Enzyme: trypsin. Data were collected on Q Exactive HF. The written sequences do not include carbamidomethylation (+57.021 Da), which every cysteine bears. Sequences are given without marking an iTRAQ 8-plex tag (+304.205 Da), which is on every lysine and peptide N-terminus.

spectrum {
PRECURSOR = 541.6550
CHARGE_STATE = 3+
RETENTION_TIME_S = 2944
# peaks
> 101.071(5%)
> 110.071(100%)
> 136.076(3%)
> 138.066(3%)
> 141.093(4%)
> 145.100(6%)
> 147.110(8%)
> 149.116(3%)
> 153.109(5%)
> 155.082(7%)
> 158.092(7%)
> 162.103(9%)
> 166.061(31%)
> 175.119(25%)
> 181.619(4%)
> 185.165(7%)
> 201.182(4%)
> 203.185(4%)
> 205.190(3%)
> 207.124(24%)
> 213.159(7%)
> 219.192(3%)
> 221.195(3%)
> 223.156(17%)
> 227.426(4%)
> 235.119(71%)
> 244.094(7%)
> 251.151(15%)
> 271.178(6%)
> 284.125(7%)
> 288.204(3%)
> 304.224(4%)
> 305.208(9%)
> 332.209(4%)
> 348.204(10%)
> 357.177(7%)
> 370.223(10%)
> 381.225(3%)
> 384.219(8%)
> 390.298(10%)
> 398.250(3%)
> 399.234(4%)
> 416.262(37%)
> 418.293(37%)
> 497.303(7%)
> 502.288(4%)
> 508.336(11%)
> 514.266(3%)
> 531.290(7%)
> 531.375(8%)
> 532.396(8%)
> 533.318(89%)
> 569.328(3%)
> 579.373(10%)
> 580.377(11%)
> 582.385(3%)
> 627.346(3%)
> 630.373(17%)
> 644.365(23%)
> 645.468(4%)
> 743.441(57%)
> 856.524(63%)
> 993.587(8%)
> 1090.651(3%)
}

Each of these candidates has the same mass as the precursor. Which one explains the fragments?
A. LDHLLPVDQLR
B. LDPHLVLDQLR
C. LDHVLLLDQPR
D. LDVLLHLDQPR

Option B: LDPHLVLDQLR. Ion matches (b and y): 9 for A, 14 for B, 4 for C and 4 for D.

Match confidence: 0.99
Explained peaks: 175.119 -> y1 +R; 288.204 -> y2 +L; 416.262 -> y3 +Q; 531.290 -> y4 +D; 644.365 -> y5 +L; 743.441 -> y6 +V; 856.524 -> y7 +L; 993.587 -> y8 +H; 497.303 -> y8++; 1090.651 -> y9 +P; 418.293 -> b1 +L; 533.318 -> b2 +D; 630.373 -> b3 +P; 384.219 -> b4++ +H; 158.092 -> y1-NH3; 271.178 -> y2-NH3; 398.250 -> y3-H2O; 399.234 -> y3-NH3; 514.266 -> y4-NH3; 627.346 -> y5-NH3; 390.298 -> a1; 185.165 -> int. LV-CO; 207.124 -> int. PH-CO; 213.159 -> int. LV; 223.156 -> int. HL-CO; 235.119 -> int. PH; 244.094 -> int. DQ; 251.151 -> int. HL; 348.204 -> int. PHL; 357.177 -> int. LDQ; 101.071 -> imm. Q; 110.071 -> imm. H